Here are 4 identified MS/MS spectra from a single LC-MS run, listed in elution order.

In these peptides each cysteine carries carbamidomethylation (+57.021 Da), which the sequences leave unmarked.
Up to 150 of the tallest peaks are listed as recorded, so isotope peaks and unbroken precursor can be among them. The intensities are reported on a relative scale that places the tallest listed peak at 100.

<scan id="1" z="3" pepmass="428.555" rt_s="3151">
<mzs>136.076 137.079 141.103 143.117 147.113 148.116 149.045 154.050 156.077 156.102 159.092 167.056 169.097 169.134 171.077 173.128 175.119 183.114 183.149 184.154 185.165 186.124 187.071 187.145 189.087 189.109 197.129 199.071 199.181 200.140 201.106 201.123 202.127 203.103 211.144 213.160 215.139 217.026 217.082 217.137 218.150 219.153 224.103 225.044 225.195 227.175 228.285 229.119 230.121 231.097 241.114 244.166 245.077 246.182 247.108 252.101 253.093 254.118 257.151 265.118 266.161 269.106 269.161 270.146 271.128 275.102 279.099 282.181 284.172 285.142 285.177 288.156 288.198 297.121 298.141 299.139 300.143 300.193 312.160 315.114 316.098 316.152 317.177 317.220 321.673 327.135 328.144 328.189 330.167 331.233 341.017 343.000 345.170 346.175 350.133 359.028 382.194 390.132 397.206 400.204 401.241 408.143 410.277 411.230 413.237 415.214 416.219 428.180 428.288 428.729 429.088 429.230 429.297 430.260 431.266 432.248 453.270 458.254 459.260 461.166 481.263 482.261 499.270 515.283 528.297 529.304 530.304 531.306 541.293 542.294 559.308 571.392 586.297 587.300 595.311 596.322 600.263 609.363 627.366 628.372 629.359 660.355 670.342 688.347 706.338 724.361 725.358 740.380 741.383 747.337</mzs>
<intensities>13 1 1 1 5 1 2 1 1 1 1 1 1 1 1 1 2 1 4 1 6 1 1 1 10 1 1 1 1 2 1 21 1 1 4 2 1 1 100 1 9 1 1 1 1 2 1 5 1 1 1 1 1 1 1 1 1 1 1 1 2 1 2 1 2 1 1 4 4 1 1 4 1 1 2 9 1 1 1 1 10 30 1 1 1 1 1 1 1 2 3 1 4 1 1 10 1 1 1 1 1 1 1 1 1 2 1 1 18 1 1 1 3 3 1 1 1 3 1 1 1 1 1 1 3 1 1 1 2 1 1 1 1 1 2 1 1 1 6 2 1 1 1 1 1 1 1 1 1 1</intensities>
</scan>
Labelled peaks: 147.11 [y1 +K] | 246.18 [y2 +V] | 317.22 [y3 +A] | 432.25 [y4 +D] | 595.31 [y5 +Y] | 345.17 [b3 +RMG] | 458.25 [b4 +L] | 559.31 [b5 +T] | 688.35 [b6 +E] | 300.19 [y3-NH3] | 415.21 [y4-NH3] | 706.34 [y6-H2O] | 328.14 [b3-NH3] | 541.29 [b5-H2O] | 670.34 [b6-H2O] | 317.18 [a3] | 430.26 [a4] | 531.31 [a5] | 660.36 [a6] | 136.08 [imm Y] | 137.08 [imm Y 13C] | 148.12 [y1 13C] | 346.18 [b3 13C] | 416.22 [y4-NH3 13C] | 431.27 [a4 13C] | 459.26 [b4 13C] | 542.29 [b5-H2O 13C]
Suggested sequence: RMGLTEYDAVK via the M+1 peak (high)
Molecular formula: C55H91N15O18S | Intensity explained: 12%

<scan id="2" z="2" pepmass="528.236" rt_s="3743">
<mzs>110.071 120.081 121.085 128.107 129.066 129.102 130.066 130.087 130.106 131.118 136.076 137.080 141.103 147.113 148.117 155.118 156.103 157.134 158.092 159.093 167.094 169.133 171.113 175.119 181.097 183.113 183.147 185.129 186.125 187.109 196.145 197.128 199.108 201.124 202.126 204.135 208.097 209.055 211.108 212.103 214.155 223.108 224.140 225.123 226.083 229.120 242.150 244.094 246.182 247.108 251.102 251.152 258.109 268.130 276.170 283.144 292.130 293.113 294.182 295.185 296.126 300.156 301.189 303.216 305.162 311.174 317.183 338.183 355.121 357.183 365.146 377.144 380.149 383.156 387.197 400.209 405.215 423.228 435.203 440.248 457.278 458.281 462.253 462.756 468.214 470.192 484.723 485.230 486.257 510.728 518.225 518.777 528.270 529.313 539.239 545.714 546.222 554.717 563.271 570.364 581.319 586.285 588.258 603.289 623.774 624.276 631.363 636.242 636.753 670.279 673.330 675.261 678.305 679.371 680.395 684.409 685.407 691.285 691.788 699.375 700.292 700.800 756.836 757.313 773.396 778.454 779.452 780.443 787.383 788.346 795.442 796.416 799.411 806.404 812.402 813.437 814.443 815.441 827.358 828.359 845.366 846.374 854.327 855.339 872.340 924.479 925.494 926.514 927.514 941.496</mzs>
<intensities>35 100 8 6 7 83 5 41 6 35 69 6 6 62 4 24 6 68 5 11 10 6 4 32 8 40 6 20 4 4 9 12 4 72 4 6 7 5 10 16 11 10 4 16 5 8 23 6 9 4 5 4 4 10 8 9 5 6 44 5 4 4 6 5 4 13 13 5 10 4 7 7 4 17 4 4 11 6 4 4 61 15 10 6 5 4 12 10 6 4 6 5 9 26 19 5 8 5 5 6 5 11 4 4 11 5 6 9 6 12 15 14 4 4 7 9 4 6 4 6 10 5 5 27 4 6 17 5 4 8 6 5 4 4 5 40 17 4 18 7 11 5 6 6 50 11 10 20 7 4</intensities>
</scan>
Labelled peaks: 147.11 [y1 +K] | 294.18 [y2 +F] | 423.23 [y3 +E] | 586.29 [y4 +Y] | 788.35 [y6 +DS] | 845.37 [y7 +G] | 211.11 [b2 +D(-h2o)I] | 268.13 [b3 +G] | 383.16 [b4 +D] | 470.19 [b5 +S] | 129.10 [y1-H2O] | 130.09 [y1-NH3] | 276.17 [y2-H2O] | 405.22 [y3-H2O] | 827.36 [y7-H2O] | 365.15 [b4-H2O] | 183.11 [a2] | 120.08 [imm F] | 136.08 [imm Y] | 121.09 [imm F 13C] | 130.11 [y1-H2O 13C] | 137.08 [imm Y 13C] | 148.12 [y1 13C] | 295.19 [y2 13C] | 828.36 [y7-H2O 13C] | 846.37 [y7 13C]
Suggested sequence: D(-h2o)IGDSYEFK (high)
Molecular formula: C48H66N10O17 | Intensity explained: 32%

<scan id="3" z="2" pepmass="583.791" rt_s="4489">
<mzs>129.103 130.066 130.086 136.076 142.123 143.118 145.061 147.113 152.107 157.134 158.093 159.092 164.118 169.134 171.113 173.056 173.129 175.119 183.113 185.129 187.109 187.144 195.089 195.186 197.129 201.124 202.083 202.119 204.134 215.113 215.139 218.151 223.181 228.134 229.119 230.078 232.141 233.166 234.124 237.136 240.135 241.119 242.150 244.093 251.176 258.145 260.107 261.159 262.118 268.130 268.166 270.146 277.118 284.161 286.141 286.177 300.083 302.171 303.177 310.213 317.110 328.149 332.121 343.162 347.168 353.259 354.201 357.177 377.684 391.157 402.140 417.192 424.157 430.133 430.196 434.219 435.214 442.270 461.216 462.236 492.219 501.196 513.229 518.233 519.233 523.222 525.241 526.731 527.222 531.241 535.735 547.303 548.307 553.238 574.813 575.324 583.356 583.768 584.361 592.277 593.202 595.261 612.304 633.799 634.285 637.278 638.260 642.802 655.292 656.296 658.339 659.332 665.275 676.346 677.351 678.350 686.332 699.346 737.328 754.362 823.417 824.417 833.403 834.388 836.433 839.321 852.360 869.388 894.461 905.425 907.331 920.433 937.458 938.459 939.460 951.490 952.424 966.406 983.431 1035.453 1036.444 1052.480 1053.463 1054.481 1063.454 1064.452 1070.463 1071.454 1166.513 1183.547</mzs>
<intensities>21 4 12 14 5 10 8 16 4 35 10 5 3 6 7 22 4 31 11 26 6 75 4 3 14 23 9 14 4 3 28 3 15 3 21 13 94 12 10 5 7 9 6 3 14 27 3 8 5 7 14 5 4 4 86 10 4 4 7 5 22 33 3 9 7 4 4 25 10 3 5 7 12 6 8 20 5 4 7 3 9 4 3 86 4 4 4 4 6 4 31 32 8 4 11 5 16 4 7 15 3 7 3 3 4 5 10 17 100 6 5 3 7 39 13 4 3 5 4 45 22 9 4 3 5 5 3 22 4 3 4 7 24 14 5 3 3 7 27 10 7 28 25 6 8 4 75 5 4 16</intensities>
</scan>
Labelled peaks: 175.12 [y1 +R] | 303.18 [y2 +Q] | 434.22 [y3 +M] | 547.30 [y4 +I] | 676.35 [y5 +E] | 823.42 [y6 +F] | 937.46 [y7 +N] | 1052.48 [y8 +D] | 229.12 [b2 +LD] | 343.16 [b3 +N] | 158.09 [y1-NH3] | 417.19 [y3-NH3] | 658.34 [y5-H2O] | 920.43 [y7-NH3] | 1035.45 [y8-NH3] | 518.23 [y8-NH3++] | 201.12 [a2] | 548.31 [y4 13C] | 677.35 [y5 13C] | 678.35 [y5 13C2] | 824.42 [y6 13C] | 938.46 [y7 13C] | 939.46 [y7 13C2]
Suggested sequence: LDNFEIMQR via the M+1 peak (very high)
Molecular formula: C50H80N14O16S | Intensity explained: 22%

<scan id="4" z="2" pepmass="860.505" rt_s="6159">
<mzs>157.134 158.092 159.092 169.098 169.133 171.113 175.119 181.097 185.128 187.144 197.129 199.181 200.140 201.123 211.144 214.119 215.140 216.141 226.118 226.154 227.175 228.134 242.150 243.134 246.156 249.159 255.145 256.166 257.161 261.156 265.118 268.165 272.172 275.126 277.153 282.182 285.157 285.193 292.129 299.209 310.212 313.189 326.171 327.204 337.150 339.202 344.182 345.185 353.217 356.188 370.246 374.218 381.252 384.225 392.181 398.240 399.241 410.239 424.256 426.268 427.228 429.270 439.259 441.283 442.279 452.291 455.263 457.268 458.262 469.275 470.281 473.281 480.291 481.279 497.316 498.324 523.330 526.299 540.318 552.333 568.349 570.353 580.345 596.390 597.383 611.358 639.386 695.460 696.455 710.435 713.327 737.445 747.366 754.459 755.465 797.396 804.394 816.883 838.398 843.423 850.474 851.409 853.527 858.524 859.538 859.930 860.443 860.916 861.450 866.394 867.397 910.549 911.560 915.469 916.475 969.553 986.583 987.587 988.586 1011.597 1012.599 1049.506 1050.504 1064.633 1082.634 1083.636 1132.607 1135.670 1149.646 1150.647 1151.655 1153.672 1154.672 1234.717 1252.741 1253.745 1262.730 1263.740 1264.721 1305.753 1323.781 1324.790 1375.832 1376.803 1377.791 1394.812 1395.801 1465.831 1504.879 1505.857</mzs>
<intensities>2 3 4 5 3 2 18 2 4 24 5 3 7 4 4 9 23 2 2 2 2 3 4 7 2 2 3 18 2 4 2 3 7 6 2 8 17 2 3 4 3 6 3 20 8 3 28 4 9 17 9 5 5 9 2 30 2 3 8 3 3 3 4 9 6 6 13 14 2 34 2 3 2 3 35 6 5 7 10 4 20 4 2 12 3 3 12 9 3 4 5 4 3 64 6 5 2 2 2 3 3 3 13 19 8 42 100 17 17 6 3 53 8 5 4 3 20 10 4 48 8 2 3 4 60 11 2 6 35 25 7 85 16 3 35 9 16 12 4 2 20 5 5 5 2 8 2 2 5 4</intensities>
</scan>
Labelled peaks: 175.12 [y1 +R] | 272.17 [y2 +P] | 497.32 [y4 +PK] | 596.39 [y5 +V] | 695.46 [y6 +V] | 858.52 [y7 +Y] | 986.58 [y8 +Q] | 1149.65 [y9 +Y] | 1262.73 [y10 +L] | 215.14 [b2 +TL] | 344.18 [b3 +E] | 457.27 [b4 +L] | 570.35 [b5 +L] | 158.09 [y1-NH3] | 255.15 [y2-NH3] | 480.29 [y4-NH3] | 969.55 [y8-NH3] | 1132.61 [y9-NH3] | 197.13 [b2-H2O] | 326.17 [b3-H2O] | 439.26 [b4-H2O] | 187.14 [a2] | 429.27 [a4] | 216.14 [b2 13C] | 345.19 [b3 13C] | 498.32 [y4 13C] | 987.59 [y8 13C] | 988.59 [y8 13C2] | 1150.65 [y9 13C] | 1151.66 [y9 13C2] | 1263.74 [y10 13C]
Suggested sequence: TLELLYQYVVPKPR via the M+1 peak (high)
Molecular formula: C82H131N19O21 | Intensity explained: 24%

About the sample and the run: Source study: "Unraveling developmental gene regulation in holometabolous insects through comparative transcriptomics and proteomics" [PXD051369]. Source organism: Bombyx mori. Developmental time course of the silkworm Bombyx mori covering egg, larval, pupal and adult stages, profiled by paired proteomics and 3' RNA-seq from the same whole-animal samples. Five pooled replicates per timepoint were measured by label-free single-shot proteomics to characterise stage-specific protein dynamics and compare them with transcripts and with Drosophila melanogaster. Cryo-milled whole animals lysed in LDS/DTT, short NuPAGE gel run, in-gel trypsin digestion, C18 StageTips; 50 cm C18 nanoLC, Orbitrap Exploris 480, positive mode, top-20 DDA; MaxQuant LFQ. The sample: material: whole animal; time: egg, freshly laid (white); stage: egg. Cleaved with trypsin. Precursors were fragmented using HCD; instrument: Orbitrap Exploris 480.